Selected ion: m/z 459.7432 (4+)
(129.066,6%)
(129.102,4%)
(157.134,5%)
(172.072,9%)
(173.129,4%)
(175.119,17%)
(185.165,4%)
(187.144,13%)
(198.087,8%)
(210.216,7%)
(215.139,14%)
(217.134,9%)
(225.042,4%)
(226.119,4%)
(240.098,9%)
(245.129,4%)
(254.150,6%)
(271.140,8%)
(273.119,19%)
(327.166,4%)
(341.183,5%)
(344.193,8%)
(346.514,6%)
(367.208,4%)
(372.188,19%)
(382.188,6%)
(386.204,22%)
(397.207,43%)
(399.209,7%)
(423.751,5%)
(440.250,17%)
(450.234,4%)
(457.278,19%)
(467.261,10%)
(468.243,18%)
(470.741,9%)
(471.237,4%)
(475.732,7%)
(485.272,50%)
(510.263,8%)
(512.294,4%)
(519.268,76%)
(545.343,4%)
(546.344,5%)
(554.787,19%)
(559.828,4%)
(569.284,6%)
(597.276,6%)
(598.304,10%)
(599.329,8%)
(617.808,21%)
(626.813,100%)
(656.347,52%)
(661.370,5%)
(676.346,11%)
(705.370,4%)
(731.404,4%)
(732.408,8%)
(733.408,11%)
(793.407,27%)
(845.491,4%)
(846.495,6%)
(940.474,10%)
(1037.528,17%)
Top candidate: LTGNVVGSAPFHGSISHR (0.99)
Calculated monoisotopic mass: 1834.9438 Da
Precursor error: -0.1 ppm
Taxon: Cupriavidus necator
Observed mass: 1834.944 Da
Assigned peaks: 175.119 = y1, 399.209 = y3, 512.294 = y4, 599.329 = y5, 656.347 = y6, 793.407 = y7, 397.207 = y7(2+), 940.474 = y8, 470.741 = y8(2+), 1037.528 = y9, 519.268 = y9(2+), 346.514 = y9(3+), 554.787 = y10(2+), 598.304 = y11(2+), 626.813 = y12(2+), 676.346 = y13(2+), 215.139 = b2, 386.204 = b4, 485.272 = b5, 510.263 = y9-H2O(2+), 617.808 = y12-H2O(2+), 254.150 = b3-H2O, 467.261 = b5-H2O, 468.243 = b5-NH3, 187.144 = a2, 457.278 = a5, 172.072 = int GN, 217.134 = int PF-CO, 245.129 = int PF, 271.140 = int GNV, 273.119 = int TGN, 372.188 = int TGNV, 382.188 = int PFH

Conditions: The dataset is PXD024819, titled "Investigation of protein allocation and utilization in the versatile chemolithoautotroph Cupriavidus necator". Source species: Cupriavidus necator H16. Recorded for this sample: strain: H16 (DSM 428); genome: GCA_000009285.2; material: whole cells; setting: chemostat steady state; medium: minimal medium, ammonium limitation (fructose carbon source); dilution rate: 0.20 per hour. Digestion of the proteins employed trypsin. Data were collected with HCD fragmentation on Q Exactive HF.